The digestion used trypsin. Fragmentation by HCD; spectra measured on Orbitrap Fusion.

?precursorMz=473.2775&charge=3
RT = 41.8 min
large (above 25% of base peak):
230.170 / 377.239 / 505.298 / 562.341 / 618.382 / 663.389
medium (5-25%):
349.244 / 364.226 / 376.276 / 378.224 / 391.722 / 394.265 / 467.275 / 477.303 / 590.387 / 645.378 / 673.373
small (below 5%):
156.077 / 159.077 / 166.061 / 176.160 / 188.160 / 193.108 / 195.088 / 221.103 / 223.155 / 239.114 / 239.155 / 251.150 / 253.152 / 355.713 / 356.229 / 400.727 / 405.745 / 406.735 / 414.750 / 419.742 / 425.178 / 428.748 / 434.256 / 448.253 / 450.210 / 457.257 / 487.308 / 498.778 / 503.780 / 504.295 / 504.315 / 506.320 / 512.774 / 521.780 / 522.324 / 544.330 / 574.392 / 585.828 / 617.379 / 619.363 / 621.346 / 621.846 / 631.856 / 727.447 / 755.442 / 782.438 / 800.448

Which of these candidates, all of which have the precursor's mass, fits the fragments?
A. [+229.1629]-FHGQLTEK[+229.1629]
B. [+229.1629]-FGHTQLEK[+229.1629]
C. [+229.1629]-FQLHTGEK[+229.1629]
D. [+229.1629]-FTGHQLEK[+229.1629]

Which one? C, [+229.1629]-FQLHTGEK[+229.1629]. Matching the b and y ions to the spectrum gives 5 for A, 5 for B, 13 for C and 4 for D.

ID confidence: 99%
Peak labels: 376.276 -> y1, 562.341 -> y3, 663.389 -> y4, 800.448 -> y5, 400.727 -> y5²⁺, 377.239 -> b1, 505.298 -> b2, 618.382 -> b3, 755.442 -> b4, 378.224 -> b4²⁺, 428.748 -> b5²⁺, 457.257 -> b6²⁺, 521.780 -> b7²⁺, 487.308 -> y2-H2O, 544.330 -> y3-H2O, 645.378 -> y4-H2O, 782.438 -> y5-H2O, 391.722 -> y5-H2O²⁺, 419.742 -> b5-H2O²⁺, 448.253 -> b6-H2O²⁺, 512.774 -> b7-H2O²⁺, 349.244 -> a1, 477.303 -> a2, 590.387 -> a3, 727.447 -> a4, 467.275 -> parent-H2O³⁺, 159.077 -> int TG, 221.103 -> int HT-H2O, 223.155 -> int LH-CO, 239.114 -> int HT, 251.150 -> int LH, 425.178 -> int HTGE, 230.170 -> whole tag